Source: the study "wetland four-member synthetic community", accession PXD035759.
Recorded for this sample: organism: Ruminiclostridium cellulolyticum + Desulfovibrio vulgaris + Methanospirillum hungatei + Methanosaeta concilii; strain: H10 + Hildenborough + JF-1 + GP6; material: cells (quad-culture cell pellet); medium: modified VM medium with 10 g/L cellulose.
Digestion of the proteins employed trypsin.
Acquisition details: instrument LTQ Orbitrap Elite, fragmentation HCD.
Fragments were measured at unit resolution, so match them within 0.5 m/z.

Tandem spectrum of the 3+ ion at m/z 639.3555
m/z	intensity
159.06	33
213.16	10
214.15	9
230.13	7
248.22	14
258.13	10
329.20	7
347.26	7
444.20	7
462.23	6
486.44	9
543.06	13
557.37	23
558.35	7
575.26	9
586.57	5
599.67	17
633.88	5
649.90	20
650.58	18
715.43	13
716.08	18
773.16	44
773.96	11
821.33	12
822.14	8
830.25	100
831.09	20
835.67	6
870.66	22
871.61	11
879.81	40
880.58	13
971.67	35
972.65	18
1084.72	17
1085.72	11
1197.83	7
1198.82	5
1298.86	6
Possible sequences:
- SAVNDMTLITGQKPIVTK	confident, 99%
Modified residues: none | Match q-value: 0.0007 | Protein's organism: Ruminiclostridium cellulolyticum | Stretches of unproven order: S1-A2, G11-K13, P14-I15, T17-K18
Matched peaks:
| m/z | ion |
|---|---|
| 159.06 | b2 |
| 248.22 | y2 |
| 258.13 | b3 |
| 329.20 | y3-H2O |
| 347.26 | y3 |
| 486.44 | y9(2+) |
| 543.06 | y10(2+) |
| 557.37 | y5 |
| 558.35 | y5 isotope |
| 599.67 | y11(2+) |
| 649.90 | y12(2+) |
| 715.43 | y13(2+) |
| 773.16 | y14(2+) |
| 830.25 | y15(2+) |
| 870.66 | y8 |
| 871.61 | y8 isotope |
| 879.81 | y16(2+) |
| 971.67 | y9 |
| 972.65 | y9 isotope |
| 1084.72 | y10 |
| 1085.72 | y10 isotope |
| 1197.83 | y11 |
| 1198.82 | y11 isotope |
| 1298.86 | y12 |